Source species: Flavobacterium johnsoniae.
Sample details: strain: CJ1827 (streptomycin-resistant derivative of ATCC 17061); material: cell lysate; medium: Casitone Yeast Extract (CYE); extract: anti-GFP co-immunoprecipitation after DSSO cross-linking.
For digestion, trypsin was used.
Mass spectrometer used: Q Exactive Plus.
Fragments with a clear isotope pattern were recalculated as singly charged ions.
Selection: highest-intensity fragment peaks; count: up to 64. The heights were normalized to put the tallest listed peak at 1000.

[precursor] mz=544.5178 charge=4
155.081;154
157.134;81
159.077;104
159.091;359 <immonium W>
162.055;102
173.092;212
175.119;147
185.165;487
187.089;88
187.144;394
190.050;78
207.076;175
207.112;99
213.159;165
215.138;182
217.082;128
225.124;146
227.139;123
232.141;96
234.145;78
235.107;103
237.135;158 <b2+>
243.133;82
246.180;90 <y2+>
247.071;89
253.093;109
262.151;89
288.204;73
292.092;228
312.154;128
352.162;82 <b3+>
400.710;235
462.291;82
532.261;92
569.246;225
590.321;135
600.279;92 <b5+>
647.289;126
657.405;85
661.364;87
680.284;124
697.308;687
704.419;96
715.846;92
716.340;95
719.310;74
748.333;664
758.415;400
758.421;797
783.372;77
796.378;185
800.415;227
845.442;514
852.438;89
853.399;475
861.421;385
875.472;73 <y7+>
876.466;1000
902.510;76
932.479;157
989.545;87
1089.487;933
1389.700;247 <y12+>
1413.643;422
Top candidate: VHDFTWAADKEYTHDIVK - 0.30; or other - 0.70
Precursor neutral mass: 2174.042 Da